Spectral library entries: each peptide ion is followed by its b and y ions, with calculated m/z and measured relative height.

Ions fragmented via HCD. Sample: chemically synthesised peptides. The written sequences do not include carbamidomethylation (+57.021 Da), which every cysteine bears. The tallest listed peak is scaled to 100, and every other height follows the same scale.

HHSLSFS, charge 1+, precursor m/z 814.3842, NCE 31
275.125 = 100 <b2>
677.325 = 33 <y6>
709.342 = 16 <b6>
475.241 = 11 <b4>
362.157 = 11 <b3>
562.273 = 10 <b5>
540.266 = 2 <y5>

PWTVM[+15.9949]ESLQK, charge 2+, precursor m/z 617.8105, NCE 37
284.139 = 100 <b2>
951.482 = 42 <y8>
475.287 = 40 <y4>
385.187 = 33 <b3>
275.171 = 29 <y2>
147.113 = 28 <y1>
751.365 = 27 <y6>
604.330 = 23 <y5>
388.255 = 20 <y3>
850.434 = 20 <y7>
1137.561 = 11 <y9>
484.255 = 10 <b4>
631.291 = 9 <b5>
760.333 = 8 <b6>
847.365 = 6 <b7>

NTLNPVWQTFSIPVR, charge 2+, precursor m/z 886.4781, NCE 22
371.240 = 100 <y3>
1329.731 = 63 <y11>
443.225 = 55 <b4>
216.098 = 29 <b2>
1133.610 = 23 <y9>
329.182 = 22 <b3>
947.531 = 19 <y8>
1443.774 = 19 <y12>
665.369 = 19 <y11^2>
722.391 = 18 <y12^2>
819.472 = 14 <y7>
571.356 = 13 <y5>
639.346 = 11 <b6>
484.324 = 11 <y4>
718.425 = 11 <y6>
175.119 = 9 <y1>
825.425 = 7 <b7>
1401.716 = 6 <b12>
778.933 = 6 <y13^2>
953.484 = 4 <b8>
1232.679 = 3 <y10>
1054.532 = 3 <b9>
1288.632 = 3 <b11>
1201.600 = 3 <b10>
540.278 = 3 <b5>
1556.858 = 2 <y13>
1597.837 = 1 <b14>
829.457 = 1 <y14^2>
274.187 = 1 <y2>

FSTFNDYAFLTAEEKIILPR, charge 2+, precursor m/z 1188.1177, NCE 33
1169.689 = 100 <y10>
272.172 = 93 <y2>
385.256 = 67 <y3>
1282.773 = 57 <y11>
1429.841 = 54 <y12>
1068.641 = 53 <y9>
498.340 = 45 <y4>
739.519 = 36 <y6>
1500.878 = 36 <y13>
997.604 = 34 <y8>
611.424 = 34 <y5>
175.119 = 32 <y1>
868.561 = 29 <y7>
336.155 = 16 <b3>
712.294 = 15 <b6>
235.108 = 8 <b2>
597.267 = 6 <b5>

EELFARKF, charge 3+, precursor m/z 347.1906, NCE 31
521.319 = 100 <y4>
668.388 = 56 <y5>
334.698 = 41 <y5^2>
261.163 = 22 <y4^2>
166.086 = 13 <y1>
450.282 = 12 <y3>
294.181 = 6 <y2>
391.240 = 4 <y6^2>

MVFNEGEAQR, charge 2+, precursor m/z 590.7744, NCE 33
950.433 = 100 <y8>
175.119 = 36 <y1>
560.279 = 34 <y5>
231.116 = 24 <b2>
689.321 = 20 <y6>
374.215 = 10 <y3>
303.178 = 8 <y2>
1049.501 = 6 <y9>
378.185 = 4 <b3>
503.257 = 3 <y4>
402.186 = 3 <y7^2>